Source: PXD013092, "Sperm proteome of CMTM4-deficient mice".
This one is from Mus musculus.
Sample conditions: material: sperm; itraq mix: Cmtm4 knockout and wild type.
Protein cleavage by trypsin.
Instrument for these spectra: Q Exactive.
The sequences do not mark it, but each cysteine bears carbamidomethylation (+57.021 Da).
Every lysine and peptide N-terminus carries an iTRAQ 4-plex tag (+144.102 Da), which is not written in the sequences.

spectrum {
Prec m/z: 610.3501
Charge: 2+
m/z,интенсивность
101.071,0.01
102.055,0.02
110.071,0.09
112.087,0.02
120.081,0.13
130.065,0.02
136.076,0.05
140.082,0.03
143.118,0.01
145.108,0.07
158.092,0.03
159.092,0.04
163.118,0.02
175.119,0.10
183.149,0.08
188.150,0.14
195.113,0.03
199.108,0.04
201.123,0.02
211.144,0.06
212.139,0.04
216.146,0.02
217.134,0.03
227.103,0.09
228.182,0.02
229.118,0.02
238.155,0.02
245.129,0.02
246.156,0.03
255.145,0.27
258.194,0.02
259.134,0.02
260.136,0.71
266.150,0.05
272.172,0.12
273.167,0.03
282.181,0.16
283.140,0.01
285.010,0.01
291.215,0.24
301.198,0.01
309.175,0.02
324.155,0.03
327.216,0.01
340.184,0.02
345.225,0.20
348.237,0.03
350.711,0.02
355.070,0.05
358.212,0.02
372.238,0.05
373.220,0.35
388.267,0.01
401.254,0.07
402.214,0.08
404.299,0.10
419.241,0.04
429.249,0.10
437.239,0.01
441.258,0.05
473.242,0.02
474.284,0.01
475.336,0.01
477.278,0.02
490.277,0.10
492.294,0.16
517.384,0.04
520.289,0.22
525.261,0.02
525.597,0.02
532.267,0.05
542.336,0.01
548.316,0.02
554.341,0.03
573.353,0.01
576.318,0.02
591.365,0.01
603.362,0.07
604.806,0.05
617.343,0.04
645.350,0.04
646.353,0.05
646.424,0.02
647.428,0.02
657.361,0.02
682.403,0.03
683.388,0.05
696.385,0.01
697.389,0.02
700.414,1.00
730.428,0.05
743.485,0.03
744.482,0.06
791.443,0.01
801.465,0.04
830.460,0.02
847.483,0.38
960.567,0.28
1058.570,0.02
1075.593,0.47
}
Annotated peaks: immonium R-NH3 112.087, immonium F 120.081, tag ion 145.108, y1-NH3+ 158.092, y1+ 175.119, internal PI-CO 183.149, internal PI 211.144, internal FP-CO 217.134, internal FP 245.129, y2-NH3+ 255.145, b1+ 260.136, y2+ 272.172, internal PIA 282.181, a2+ 345.225, y6++ 350.711, internal IFP 358.212, b2+ 373.220, y3-NH3+ 402.214, y3+ 419.241, internal FPIA 429.249, y4+ 490.277, a3+ 492.294, b3+ 520.289, y5+ 603.362, b4+ 617.343, y6-NH3+ 683.388, y6+ 700.414, b5+ 730.428, b6+ 801.465, y7-NH3+ 830.460, y7+ 847.483, y8+ 960.567
Rank 1: DIFPIAFPR
Match confidence: 0.99
Modifications: only the fixed ones
Elemental formula: C57[13C]3H90N13[15N]O13
Monoisotopic mass: 1218.6883 Da
Precursor mass error: -2.2 ppm
Source protein: Lon protease homolog, mitochondrial (Lonp1, Q8CGK3)
Protein's organism: Mus musculus
Precursor neutral mass: 1218.686 Da
Order not shown by the fragments: none